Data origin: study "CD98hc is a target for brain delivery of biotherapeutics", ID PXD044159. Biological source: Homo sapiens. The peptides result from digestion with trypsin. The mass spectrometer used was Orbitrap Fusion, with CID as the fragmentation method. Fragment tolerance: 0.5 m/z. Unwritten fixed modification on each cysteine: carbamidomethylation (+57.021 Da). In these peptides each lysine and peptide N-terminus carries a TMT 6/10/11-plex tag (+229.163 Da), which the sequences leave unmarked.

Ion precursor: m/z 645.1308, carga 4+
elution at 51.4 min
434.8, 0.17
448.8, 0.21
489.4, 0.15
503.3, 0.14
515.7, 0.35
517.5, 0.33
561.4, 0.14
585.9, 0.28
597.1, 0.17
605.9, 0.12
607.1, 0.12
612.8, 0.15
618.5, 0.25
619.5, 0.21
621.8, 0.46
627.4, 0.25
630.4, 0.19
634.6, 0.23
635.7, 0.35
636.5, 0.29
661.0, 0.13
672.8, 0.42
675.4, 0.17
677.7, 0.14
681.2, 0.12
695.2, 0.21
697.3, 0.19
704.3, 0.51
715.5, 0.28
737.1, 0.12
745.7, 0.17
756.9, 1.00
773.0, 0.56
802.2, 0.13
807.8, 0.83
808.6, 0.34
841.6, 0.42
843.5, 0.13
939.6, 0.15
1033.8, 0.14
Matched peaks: 489.4 (y2 +IK); 618.5 (y3 +E); 715.5 (y4 +P); 704.3 (y9 2+); 773.0 (y10 2+ +H); 515.7 (y10 3+); 841.6 (y11 2+ +H); 561.4 (y11 3+); 939.6 (y13 2+ +PV); 448.8 (b4 2+); 1033.8 (b5 +H); 517.5 (b5 2+); 585.9 (b6 2+ +H); 621.8 (b11 3+ or y8-H2O 2+); 697.3 (b13 3+ or y4-H2O)
Potential peptides:
1) KLPVHHFCTQRPEIK | very strong, 99%
Monoisotopic mass: 2576.4982 Da
Matched intensity: 41%
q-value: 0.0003
From protein: Schlafen family member 5 (SLFN5, Q08AF3)
Position in protein: 261-275
Observed mass: 2576.494 Da
Order not fixed by the main ion series: K1-L2, P3-V4, F7-R11, I14-K15